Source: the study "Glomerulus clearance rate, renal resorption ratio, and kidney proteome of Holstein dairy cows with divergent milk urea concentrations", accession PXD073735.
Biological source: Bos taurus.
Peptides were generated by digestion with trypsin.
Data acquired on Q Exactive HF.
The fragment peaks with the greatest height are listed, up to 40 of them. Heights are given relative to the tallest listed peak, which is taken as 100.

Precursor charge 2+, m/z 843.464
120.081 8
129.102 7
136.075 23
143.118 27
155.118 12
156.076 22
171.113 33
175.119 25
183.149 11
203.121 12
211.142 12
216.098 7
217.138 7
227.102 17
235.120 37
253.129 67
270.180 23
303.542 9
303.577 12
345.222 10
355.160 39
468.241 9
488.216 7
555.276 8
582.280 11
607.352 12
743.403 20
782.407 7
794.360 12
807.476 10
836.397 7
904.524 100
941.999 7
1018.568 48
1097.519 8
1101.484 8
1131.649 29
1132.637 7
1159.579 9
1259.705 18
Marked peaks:
136.075: Y immonium
143.118: int GL-CO
171.113: int GL
175.119: y1
227.102: int PE
270.180: a3
345.222: y3
355.160: int PEQ
468.241: int PEQL
555.276: b5
607.352: y5
743.403: y13 2+
782.407: b7
807.476: y7
904.524: y8
1018.568: y9
1131.649: y10
1259.705: y11
Leading candidate: LSPEQLNPSIYVGLR, 0.99
Chemical formula: C76H124N20O23
Theoretical neutral mass: 1684.9148 Da
Share of listed intensity explained: 60%
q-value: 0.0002
Stretches of unproven order: L1-S2, P3-E4, S9-I10, Y11-V12, G13-L14